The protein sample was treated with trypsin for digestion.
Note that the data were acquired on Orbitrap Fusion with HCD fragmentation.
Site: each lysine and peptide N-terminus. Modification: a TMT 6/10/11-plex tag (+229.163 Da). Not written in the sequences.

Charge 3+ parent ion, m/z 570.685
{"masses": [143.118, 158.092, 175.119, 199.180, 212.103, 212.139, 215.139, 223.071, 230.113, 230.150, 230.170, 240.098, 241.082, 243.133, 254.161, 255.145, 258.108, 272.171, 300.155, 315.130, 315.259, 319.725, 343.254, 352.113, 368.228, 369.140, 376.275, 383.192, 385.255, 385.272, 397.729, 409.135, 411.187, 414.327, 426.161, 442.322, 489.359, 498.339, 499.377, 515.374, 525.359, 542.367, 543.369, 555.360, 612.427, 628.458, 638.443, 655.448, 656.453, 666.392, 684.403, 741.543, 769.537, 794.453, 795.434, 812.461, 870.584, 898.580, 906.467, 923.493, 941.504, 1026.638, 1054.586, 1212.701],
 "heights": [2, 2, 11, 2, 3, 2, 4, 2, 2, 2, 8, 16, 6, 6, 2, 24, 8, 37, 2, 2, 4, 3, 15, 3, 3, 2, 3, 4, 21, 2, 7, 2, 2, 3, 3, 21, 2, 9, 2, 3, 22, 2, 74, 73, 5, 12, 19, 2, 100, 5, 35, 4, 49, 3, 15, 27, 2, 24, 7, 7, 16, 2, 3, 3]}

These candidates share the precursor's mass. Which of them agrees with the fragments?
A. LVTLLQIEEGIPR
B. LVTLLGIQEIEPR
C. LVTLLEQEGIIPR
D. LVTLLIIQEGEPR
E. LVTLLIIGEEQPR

Option: C; peptide: LVTLLEQEGIIPR.

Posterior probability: 0.99
Fragment annotation: 656.453 is b4, 543.369 is b3, 555.360 is y5, 769.537 is b5, 272.171 is y2, 684.403 is y6, 812.461 is y7, 898.580 is b6, 255.145 is y2-NH3, 525.359 is b3-H2O, 385.255 is y3, 442.322 is b2, 638.443 is b4-H2O, 941.504 is y8, 240.098 is internal EQ-H2O, 343.254 is b1, 795.434 is y7-NH3, 628.458 is a4, 175.119 is y1, 498.339 is y4, 230.170 is tag ion, 258.108 is internal EQ, 397.729 is y7-H2O^2, 923.493 is y8-H2O, 243.133 is internal LE, 666.392 is y6-H2O, 315.259 is a1, 741.543 is a5, 215.139 is internal TL, 794.453 is y7-H2O, 1054.586 is y9, 368.228 is y3-NH3, 414.327 is a2, 515.374 is a3, 1212.701 is b9, 300.155 is internal EGI, 1026.638 is b7, 870.584 is a6, 158.092 is y1-NH3, 315.130 is internal QEG, 230.113 is internal EQ-CO, 254.161 is y2-H2O